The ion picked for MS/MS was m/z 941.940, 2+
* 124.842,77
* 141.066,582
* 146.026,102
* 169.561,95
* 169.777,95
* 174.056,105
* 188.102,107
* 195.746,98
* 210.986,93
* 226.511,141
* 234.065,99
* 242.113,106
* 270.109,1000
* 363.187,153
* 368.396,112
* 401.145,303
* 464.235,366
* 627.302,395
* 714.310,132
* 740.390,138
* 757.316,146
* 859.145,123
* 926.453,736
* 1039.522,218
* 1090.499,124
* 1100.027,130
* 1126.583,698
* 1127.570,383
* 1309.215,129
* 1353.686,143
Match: [Carbamyl]-PEMENLSIGEIYTSEK (75%)
Peak identities: b1 141.066; a2 242.113; b2 270.109; y3 363.187; b3 401.145; y4 464.235; y5 627.302; y6 740.390; b6 757.316; y8 926.453; y9 1039.522; y10 1126.583; y12 1353.686

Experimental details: The study covers Spodoptera frugiperda and Trichoplusia ni. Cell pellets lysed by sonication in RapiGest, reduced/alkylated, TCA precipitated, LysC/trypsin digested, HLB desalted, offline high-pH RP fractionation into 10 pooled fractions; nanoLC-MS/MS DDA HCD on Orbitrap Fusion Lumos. Recorded for this sample: strain: High Five; material: cells; extract: tryptic peptides, high pH reversed-phase prefractionated; method: MaxQuant Andromeda peak list, HCD FTMS. Protein digestion was performed with trypsin. The peak lists were processed by MaxQuant, which moves fragments of known charge to their 1+ m/z.